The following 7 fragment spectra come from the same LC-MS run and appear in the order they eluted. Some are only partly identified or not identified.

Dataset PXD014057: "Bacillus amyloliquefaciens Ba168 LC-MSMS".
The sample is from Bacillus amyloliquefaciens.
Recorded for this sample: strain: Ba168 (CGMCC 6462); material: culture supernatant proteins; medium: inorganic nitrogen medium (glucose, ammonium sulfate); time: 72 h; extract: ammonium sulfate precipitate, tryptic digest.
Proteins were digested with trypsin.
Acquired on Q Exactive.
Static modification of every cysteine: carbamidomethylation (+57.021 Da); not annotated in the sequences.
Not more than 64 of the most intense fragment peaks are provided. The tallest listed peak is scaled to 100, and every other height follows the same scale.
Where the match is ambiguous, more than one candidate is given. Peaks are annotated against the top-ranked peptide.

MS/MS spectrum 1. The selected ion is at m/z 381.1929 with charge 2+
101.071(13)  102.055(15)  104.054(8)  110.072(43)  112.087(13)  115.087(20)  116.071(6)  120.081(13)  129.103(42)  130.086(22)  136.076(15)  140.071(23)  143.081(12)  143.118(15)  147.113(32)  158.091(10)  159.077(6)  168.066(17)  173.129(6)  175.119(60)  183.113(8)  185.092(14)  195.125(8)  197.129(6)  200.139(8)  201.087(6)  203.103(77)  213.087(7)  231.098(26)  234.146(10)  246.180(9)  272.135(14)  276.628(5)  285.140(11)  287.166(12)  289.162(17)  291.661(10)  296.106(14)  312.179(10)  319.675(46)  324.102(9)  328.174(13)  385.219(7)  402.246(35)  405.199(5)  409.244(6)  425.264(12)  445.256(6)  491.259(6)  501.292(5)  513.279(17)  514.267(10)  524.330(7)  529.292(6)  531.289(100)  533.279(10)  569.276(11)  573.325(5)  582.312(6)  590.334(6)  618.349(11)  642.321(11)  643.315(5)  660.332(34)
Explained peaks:
- y5, 531.289
- a2, 203.103
- y1-H2O, 129.103
- y6, 660.332
- y1, 147.113
- b2, 231.098
- y1-NH3, 130.086
- imm E, 102.055
- imm Q, 101.071
- y6-H2O, 642.321
- y5-NH3, 514.267
- y4-H2O, 385.219
- b2-H2O, 213.087
- y6-NH3, 643.315
Best hit: TEQAANK (confidence 30%); another sequence or form (confidence 70%)
Measured neutral mass: 760.371 Da

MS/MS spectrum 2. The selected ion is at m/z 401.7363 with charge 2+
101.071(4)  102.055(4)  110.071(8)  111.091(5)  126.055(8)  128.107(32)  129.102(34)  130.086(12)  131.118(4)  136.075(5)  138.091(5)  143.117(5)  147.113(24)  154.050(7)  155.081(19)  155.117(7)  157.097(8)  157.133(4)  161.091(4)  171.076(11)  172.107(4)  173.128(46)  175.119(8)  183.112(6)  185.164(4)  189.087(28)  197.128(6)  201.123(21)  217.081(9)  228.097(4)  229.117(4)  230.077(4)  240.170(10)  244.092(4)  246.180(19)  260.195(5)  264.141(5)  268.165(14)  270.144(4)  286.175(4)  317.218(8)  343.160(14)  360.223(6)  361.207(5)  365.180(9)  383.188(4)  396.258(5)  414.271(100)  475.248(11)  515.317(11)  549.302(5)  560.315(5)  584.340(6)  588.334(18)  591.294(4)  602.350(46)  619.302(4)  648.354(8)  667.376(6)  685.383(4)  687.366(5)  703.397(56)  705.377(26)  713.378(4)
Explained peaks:
- y4, 414.271
- y7, 703.397
- a2, 173.128
- y6, 602.350
- y1-H2O, 129.102
- internal TS, 189.087
- y1, 147.113
- b2, 201.123
- internal PG, 155.081
- internal STPG, 343.160
- internal PGI, 268.165
- y1-NH3, 130.086
- y5, 515.317
- internal TS-H2O, 171.076
- y3, 317.218
- b2-H2O, 183.112
- y6-H2O, 584.340
- y2, 260.195
- y4-H2O, 396.258
- y7-H2O, 685.383
- internal TS-CO, 161.091
- b3-H2O, 270.144
Best hit: VTSTPGIK (confidence 99%)
Elemental formula: C35H63N9O12 | Explained intensity: 60% | Bonds covered: 7 of 7 | Measured neutral mass: 801.458 Da

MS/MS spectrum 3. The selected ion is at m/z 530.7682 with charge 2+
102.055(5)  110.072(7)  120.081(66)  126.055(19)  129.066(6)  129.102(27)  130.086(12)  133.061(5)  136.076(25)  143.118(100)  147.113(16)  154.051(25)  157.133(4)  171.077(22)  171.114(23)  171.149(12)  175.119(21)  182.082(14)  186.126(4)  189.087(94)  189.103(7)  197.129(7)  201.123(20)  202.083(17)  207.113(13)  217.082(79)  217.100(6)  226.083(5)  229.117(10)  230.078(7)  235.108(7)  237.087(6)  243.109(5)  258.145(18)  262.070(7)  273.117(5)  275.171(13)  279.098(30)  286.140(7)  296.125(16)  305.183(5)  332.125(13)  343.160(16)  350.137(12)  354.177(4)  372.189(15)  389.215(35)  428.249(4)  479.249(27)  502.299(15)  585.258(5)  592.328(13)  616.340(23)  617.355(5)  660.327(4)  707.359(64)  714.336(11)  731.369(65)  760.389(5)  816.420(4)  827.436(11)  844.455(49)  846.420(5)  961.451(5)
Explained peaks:
- a2, 189.087
- b2, 217.082
- y6, 731.369
- y7, 844.455
- y3, 389.215
- y1-H2O, 129.102
- y5, 616.340
- y2-NH3, 258.145
- y1, 147.113
- internal IDN, 343.160
- y3-NH3, 372.189
- y4, 502.299
- y2, 275.171
- y1-NH3, 130.086
- y6-NH3, 714.336
- imm E, 102.055
Best hit: SEIDNLNQK (confidence 99%)
Elemental formula: C43H73N13O18 | Explained intensity: 41% | Bonds covered: 7 of 8 | Measured neutral mass: 1059.522 Da

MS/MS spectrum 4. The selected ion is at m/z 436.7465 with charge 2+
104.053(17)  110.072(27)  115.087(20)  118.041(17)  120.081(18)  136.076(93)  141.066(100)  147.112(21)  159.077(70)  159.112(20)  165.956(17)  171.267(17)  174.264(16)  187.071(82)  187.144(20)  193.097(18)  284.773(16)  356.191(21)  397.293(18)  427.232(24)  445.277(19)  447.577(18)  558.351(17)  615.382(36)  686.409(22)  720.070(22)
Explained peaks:
- b2, 187.071
- a2, 159.077
- y6, 615.382
- y7, 686.409
- internal AGIN, 356.191
- y1, 147.112
- y4, 445.277
Best hit: ADAGINAIK (confidence 90%)
Elemental formula: C37H65N11O13 | Explained intensity: 35% | Bonds covered: 4 of 8 | Measured neutral mass: 871.478 Da

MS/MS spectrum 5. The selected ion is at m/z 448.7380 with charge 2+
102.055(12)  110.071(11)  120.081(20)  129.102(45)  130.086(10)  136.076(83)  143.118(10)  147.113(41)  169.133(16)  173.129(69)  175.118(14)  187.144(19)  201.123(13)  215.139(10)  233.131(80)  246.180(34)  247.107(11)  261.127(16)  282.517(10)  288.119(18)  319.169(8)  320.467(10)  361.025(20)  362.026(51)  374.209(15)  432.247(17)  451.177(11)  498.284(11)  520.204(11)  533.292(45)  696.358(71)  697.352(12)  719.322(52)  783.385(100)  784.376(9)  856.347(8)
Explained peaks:
- y7, 783.385
- imm Y, 136.076
- y6, 696.358
- a2, 173.129
- y1-H2O, 129.102
- y5, 533.292
- y1, 147.113
- y4, 432.247
- b2, 201.123
- y1-NH3, 130.086
Best hit: ISYTDLGK (confidence 90%)
Elemental formula: C40H65N9O14 | Explained intensity: 50% | Bonds covered: 5 of 7 | Species: Bacillus amyloliquefaciens | Measured neutral mass: 895.461 Da

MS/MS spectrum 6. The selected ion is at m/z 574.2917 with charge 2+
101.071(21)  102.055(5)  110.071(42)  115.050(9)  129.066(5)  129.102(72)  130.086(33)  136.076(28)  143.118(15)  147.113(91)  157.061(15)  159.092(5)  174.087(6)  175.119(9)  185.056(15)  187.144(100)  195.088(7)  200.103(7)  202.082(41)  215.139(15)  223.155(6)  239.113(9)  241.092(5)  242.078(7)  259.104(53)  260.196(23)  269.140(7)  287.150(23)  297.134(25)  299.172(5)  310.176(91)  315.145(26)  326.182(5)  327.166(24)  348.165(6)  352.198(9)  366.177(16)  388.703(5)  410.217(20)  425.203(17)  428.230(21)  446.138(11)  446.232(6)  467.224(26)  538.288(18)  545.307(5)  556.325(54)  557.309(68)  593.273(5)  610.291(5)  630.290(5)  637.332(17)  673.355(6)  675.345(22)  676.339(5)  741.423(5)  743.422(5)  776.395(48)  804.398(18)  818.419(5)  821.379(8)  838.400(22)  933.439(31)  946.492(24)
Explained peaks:
- a2, 187.144
- y1, 147.113
- y1-H2O, 129.102
- y1-NH3, 130.086
- y8, 933.439
- y8²⁺, 467.224
- imm Q, 101.071
- y7, 804.398
- b2, 215.139
- y4, 446.232
- y6, 673.355
- y5, 545.307
- imm E, 102.055
Best hit: TIEMQVNGQK (confidence 90%)
Elemental formula: C47H82N14O17S | Explained intensity: 31% | Bonds covered: 6 of 9 | Species: Bacillus amyloliquefaciens | Measured neutral mass: 1146.569 Da

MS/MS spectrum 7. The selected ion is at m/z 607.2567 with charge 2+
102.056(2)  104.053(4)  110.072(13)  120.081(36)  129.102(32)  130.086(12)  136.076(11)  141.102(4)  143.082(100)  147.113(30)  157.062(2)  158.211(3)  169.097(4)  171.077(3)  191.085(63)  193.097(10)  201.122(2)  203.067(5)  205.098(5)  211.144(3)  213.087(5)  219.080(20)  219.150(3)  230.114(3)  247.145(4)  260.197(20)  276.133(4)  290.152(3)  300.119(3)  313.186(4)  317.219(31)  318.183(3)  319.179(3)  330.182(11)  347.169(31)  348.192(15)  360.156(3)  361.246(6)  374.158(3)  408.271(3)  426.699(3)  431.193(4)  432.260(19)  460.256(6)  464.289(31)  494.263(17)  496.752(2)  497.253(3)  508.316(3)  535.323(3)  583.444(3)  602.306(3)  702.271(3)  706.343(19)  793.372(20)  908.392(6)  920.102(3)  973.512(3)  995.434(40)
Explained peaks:
- a2, 191.085
- y9, 995.434
- imm F, 120.081
- y1-H2O, 129.102
- y1, 147.113
- b2, 219.080
- y7, 793.372
- y6, 706.343
- y4, 494.263
- y1-NH3, 130.086
- y8, 908.392
- imm M, 104.053
- internal PDFA, 431.193
- internal DSP, 300.119
- internal PDF, 360.156
- imm E, 102.056
Best hit: SMSDSPDFAEK (confidence 90%)
Elemental formula: C50H76N12O21S | Explained intensity: 44% | Bonds covered: 6 of 10 | Species: Bacillus amyloliquefaciens | Measured neutral mass: 1212.499 Da